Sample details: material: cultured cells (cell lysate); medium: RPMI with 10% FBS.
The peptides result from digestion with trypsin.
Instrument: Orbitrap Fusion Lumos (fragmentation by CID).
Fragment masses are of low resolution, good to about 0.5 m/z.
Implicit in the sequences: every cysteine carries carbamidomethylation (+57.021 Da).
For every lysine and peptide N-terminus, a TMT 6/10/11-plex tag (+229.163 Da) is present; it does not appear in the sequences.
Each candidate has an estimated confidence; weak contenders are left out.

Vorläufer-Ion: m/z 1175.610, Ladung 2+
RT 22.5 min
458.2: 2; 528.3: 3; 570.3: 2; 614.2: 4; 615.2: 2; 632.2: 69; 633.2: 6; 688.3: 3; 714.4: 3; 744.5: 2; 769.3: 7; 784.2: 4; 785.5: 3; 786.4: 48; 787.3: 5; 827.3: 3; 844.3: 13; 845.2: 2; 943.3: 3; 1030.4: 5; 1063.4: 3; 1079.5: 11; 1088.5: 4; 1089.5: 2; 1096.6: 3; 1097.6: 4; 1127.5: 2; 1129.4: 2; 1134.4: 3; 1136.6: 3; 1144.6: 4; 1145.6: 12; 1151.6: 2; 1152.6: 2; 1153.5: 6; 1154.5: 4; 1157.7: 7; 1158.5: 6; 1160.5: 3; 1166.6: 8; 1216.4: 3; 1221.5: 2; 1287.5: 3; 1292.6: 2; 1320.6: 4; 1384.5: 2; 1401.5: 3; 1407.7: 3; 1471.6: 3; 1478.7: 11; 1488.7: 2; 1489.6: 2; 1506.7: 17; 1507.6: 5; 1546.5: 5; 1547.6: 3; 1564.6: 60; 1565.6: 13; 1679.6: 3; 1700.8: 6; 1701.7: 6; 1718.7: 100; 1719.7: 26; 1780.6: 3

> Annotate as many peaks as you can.
458.2 [y4], 632.2 [y6], 844.3 [y8], 943.3 [y9], 1030.4 [y10], 1216.4 [y12], 1287.5 [y13], 1401.5 [y14], 1564.6 [y15], 1679.6 [y16], 570.3 [b3], 786.4 [b5], 1063.4 [b7], 1134.4 [b8], 1221.5 [b9], 1320.6 [b10], 1407.7 [b11], 1506.7 [b12], 1718.7 [b14], 614.2 [y6-18], 827.3 [y8-17], 1384.5 [y14-17], 1546.5 [y15-18], 769.3 [b5-17], 1488.7 [b12-18], 1700.8 [b14-18], 1079.5 [b19-18^2], 1478.7 [a12], 1166.6 [precursor-18^2], 633.2 [y6 iso1], 787.3 [b5 iso1], 845.2 [y8 iso1], 1507.6 [b12 iso1], 1565.6 [y15 iso1], 1719.7 [b14 iso1]

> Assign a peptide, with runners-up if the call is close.
ALRTDYNASVSVPDSSGPER
ID confidence: good, 90%

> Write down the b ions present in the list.
b3, b5, b7, b8, b9, b10, b11, b12 and b14.

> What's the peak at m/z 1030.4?
m/z 1030.4 is labelled y10, which refers to the last 10 residues (SVPDSSGPER), charge 1+.